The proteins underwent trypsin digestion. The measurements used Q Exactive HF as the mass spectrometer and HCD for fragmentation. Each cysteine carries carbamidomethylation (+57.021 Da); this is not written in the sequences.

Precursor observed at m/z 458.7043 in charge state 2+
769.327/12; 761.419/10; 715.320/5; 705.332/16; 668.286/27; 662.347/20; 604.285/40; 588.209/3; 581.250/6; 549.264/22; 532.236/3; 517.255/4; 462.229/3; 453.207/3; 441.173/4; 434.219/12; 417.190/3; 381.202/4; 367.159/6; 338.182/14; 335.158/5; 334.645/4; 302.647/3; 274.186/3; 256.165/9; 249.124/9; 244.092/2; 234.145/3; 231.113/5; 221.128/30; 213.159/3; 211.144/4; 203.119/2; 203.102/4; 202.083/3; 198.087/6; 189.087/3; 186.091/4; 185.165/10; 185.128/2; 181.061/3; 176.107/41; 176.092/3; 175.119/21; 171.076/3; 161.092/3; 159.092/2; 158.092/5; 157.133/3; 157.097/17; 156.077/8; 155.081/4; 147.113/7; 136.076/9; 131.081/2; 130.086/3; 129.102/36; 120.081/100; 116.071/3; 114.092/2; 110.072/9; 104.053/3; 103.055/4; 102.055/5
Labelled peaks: 175.119: y1; 274.186: y2; 434.219: y3; 581.250: y4; 668.286: y5; 334.645: y5++; 769.327: y6; 249.124: b2; 158.092: y1-NH3; 417.190: y3-NH3; 517.255: y4-CH4SO; 604.285: y5-CH4SO; 302.647: y5-CH4SO++; 705.332: y6-CH4SO; 231.113: b2-H2O; 221.128: a2; 104.053: Imm-M; 120.081: Imm-F
Shortlist: {"FTSM[Oxidation]CVR": "99%"}
Molecular formula: C37H61N11O12S2 | Cleavages seen: 6 of 6 | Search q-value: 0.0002 | Measured neutral mass: 915.394 Da | Residues the ladder does not order: none